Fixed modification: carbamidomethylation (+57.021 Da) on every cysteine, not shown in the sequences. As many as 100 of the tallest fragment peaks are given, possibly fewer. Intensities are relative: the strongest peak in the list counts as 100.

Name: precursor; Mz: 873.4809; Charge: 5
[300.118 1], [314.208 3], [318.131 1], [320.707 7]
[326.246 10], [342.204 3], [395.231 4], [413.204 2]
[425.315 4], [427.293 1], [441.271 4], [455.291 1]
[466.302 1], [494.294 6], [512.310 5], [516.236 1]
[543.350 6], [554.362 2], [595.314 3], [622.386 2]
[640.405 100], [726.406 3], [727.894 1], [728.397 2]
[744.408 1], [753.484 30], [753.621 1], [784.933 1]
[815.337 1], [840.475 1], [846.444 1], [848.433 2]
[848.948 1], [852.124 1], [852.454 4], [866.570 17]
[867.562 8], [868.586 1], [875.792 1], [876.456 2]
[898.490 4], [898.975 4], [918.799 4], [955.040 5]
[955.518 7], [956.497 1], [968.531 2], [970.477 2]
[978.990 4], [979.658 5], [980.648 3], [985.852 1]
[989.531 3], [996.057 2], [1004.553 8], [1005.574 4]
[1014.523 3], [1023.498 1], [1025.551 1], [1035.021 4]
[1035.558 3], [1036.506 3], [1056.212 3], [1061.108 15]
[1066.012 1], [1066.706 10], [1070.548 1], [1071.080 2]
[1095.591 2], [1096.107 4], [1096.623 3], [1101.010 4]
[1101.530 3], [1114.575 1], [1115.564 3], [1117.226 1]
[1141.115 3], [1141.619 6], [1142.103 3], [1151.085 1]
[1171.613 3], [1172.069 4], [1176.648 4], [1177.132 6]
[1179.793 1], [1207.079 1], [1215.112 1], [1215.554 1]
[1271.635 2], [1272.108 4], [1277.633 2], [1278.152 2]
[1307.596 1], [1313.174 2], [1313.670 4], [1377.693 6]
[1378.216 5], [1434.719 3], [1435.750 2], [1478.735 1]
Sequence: VLIVEPEGIKKEHTFSSLLCASDAELSETLSLLLPPTVVK [high, 90%]
Mods: only the fixed ones; Chemical formula: C197H328N46O62S; Error: +0.8 ppm; Matched intensity: 60%; Bond coverage: 18 of 39; Observed mass: 4362.368 Da; Order taken from the database: V1-I3, P6-L18, S22-D23, S27-T29, P36-K40
Peaks accounted for: 543.350 (y5), 640.405 (y6), 320.707 (y6^2+), 753.484 (y7), 866.570 (y8), 979.658 (y9), 1066.706 (y10), 1179.793 (y11), 1313.670 (y36^3+), 326.246 (b3), 425.315 (b4), 554.362 (b5), 1004.553 (b18^2+), 1061.108 (b19^2+), 1141.115 (b20^2+), 1176.648 (b21^2+), 852.124 (b23^3+), 1313.174 (b24^2+), 875.792 (b24^3+), 1377.693 (b25^2+), 918.799 (b25^3+), 956.497 (b26^3+), 622.386 (y6-18), 996.057 (b18-17^2+), 300.118 (internal SET-18), 314.208 (internal SLL), 318.131 (internal SET), 342.204 (internal IVE), 395.231 (internal PPTV), 427.293 (internal LSLL), 455.291 (internal LIVE), 1141.619 (b20^2+ iso1)

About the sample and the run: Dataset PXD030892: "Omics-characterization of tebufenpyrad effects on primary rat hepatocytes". The origin of the sample is Rattus norvegicus. Conditions of this sample: treatment: vehicle (DMSO); dose: 0 µM (1% DMSO); time: 24 h. The proteins had been digested by trypsin. Instrument | Q Exactive.